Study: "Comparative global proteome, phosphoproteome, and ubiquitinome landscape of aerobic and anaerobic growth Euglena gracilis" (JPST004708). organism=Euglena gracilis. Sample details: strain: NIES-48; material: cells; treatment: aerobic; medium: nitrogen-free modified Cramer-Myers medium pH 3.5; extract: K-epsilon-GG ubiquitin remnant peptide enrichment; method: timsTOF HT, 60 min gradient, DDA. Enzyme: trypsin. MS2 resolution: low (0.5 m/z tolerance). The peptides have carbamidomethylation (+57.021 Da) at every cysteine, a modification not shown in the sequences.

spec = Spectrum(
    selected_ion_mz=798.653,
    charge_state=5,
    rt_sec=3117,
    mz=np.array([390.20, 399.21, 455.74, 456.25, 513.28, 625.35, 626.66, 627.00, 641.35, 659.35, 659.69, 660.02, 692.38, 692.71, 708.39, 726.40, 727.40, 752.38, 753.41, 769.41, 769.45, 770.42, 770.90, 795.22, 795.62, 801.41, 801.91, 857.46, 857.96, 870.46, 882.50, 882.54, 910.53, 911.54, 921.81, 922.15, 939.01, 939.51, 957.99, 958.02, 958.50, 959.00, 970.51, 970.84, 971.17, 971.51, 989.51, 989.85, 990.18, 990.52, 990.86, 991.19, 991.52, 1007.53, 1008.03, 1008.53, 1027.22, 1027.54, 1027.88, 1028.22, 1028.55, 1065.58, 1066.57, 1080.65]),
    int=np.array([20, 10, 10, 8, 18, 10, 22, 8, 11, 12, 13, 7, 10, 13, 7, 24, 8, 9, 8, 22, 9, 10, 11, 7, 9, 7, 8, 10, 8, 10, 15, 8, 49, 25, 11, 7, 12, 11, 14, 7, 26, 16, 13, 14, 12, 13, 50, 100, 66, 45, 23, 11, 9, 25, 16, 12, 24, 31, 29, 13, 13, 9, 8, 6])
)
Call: NGRLALTALLGFEVQRHVVGGSPLANLADHLQQPLQR
Probability: 99%
Modifications: none | Formula: C176H290N56O50 | Calculated monoisotopic mass: 3988.1871 Da | Explained intensity: 42% | Bond coverage: 15 of 36 | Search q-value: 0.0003 | Source protein: Chloroplast light-harvesting complex I protein (Lhca4, A8HPC1) | Neutral mass: 3988.229 Da
Peak assignments: 513.28 -> y(4), 641.35 -> y(5), 769.41 -> y(6), 882.50 -> y(7), 660.02 -> y(11)^2, 857.46 -> y(15)^2, 958.50 -> y(18)^2, 1007.53 -> y(19)^2, 989.85 -> y(27)^3, 1027.54 -> y(28)^3, 625.35 -> b(6), 726.40 -> b(7), 910.53 -> b(9), 455.74 -> b(9)^2, 1080.65 -> b(11), 870.46 -> b(16)^2, 939.01 -> b(17)^2, 708.39 -> b(7)-18, 399.21 -> y(3)-17 or b(8)^2, 752.38 -> y(6)-17 or y(13)^2, 795.22 -> prec-18^5, 727.40 -> b(7) isotope, 911.54 -> b(9) isotope